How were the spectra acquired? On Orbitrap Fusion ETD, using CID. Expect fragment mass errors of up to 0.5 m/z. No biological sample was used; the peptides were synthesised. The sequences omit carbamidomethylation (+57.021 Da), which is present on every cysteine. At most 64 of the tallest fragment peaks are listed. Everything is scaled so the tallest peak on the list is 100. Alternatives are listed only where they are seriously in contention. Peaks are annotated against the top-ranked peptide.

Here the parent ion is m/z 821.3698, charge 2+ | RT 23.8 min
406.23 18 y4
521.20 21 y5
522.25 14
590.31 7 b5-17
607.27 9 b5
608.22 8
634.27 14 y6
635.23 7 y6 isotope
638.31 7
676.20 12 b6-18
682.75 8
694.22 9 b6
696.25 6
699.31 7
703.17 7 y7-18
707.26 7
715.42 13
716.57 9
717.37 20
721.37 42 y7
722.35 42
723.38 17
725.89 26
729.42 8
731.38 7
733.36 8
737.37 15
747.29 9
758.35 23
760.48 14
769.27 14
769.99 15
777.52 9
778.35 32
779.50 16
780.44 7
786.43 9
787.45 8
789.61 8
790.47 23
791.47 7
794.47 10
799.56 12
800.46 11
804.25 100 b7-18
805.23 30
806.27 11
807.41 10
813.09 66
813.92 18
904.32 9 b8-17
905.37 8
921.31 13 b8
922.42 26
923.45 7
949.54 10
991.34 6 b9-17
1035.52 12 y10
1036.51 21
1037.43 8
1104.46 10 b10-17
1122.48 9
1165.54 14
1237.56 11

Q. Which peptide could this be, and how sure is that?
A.
1) YDAQESQVSLDGRSS (prob. 0.99)

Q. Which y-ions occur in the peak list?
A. y4, y5, y6, y7 and y10.

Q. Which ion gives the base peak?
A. m/z 804.25 is identified as b7-18, representing the first 7 residues (YDAQESQ), charge 1+ after loss of water.

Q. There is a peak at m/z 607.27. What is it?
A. At m/z 607.27: b5, corresponding to the first 5 residues (YDAQE), charge 1+.

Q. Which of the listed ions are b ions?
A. b5, b6 and b8.